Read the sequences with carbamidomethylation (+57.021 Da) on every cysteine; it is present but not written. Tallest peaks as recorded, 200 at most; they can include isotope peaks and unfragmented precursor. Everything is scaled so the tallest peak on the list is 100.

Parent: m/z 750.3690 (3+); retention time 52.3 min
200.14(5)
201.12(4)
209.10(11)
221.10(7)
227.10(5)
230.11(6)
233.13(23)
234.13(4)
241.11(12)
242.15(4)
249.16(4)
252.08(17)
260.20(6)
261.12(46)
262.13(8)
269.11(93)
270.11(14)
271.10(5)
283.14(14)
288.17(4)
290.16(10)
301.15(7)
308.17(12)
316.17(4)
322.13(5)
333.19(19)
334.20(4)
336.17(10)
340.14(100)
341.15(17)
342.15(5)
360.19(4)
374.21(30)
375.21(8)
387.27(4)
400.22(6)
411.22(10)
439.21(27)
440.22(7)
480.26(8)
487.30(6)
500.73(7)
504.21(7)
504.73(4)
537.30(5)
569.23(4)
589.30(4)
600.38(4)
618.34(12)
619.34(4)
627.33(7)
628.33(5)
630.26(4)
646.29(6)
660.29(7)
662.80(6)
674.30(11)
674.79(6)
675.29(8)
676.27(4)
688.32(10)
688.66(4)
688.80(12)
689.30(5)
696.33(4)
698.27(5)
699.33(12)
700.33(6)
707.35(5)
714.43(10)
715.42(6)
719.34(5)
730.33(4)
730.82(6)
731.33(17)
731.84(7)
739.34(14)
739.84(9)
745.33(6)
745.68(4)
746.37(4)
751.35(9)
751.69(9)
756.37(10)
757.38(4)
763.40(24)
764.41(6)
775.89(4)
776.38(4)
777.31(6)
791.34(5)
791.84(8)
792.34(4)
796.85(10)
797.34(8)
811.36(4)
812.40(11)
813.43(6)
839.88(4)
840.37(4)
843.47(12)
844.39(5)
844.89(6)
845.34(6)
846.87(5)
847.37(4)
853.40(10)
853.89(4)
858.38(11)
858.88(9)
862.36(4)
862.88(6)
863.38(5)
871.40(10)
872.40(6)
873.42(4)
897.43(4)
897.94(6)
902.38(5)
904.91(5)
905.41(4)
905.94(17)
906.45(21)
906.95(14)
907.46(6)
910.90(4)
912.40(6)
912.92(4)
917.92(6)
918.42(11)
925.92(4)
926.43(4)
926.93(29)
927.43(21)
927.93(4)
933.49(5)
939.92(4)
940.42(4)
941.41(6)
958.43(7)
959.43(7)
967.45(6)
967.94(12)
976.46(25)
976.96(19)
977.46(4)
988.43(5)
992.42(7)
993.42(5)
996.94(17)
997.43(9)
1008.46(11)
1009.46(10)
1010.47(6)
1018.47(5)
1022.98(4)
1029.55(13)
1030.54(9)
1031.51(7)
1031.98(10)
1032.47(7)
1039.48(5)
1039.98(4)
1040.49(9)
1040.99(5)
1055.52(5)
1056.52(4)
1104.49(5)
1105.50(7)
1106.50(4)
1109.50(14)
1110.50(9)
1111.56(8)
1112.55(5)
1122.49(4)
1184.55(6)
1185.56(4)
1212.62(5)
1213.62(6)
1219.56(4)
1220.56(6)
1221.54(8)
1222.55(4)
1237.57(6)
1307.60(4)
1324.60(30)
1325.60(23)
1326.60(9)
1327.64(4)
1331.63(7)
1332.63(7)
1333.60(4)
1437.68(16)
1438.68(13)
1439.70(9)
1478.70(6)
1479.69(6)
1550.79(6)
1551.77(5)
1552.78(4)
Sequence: MHAVPYIISQTHDEFFWK (confidence 99%)
Chemical formula: C107H149N25O27S | Matched intensity: 39% | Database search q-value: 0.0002 | Protein match: Carboxylic ester hydrolase (LOC113509382, A0ABM3MDG1) | Protein positions: 380-397 | Taxon: Galleria mellonella | Precursor neutral mass: 2248.085 Da | Residues whose order the peaks leave open: M1-H2, P5-Y6, W17-K18
Interpreted peaks:
241.11 a2+
269.11 b2+
270.11 b2+ iso1
308.17 internal HAV
316.17 y2-NH3+
322.13 b3-H2O+
333.19 y2+
334.20 y2+ iso1
340.14 b3+
341.15 b3+ iso1
360.19 internal VPY
374.21 internal PYI
375.21 internal PYI iso1
411.22 a4+
439.21 b4+
440.22 b4+ iso1
480.26 y3+
487.30 internal PYII
504.73 y7++
627.33 y4+
628.33 y4+ iso1
662.80 y10++
699.33 b6+
719.34 y11++
756.37 y5+
757.38 y5+ iso1
775.89 y12++
812.40 b7+
853.40 y6-H2O+
871.40 y6+
872.40 y6+ iso1
897.43 y14-NH3++
897.94 y14-NH3++ iso1
905.94 y14++
906.45 y14++ iso1
906.95 y14++ iso2
907.46 y14++ iso3
1008.46 y7+
1009.46 y7+ iso1
1109.50 y8+
1110.50 y8+ iso1
1219.56 y9-H2O+
1237.57 y9+
1324.60 y10+
1325.60 y10+ iso1
1326.60 y10+ iso2
1437.68 y11+
1438.68 y11+ iso1
1439.70 y11+ iso2

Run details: Sample species: Galleria mellonella. Sample conditions: material: saliva; time: larva; medium: beeswax. Cleaved with trypsin. Instrument used: Q Exactive HF.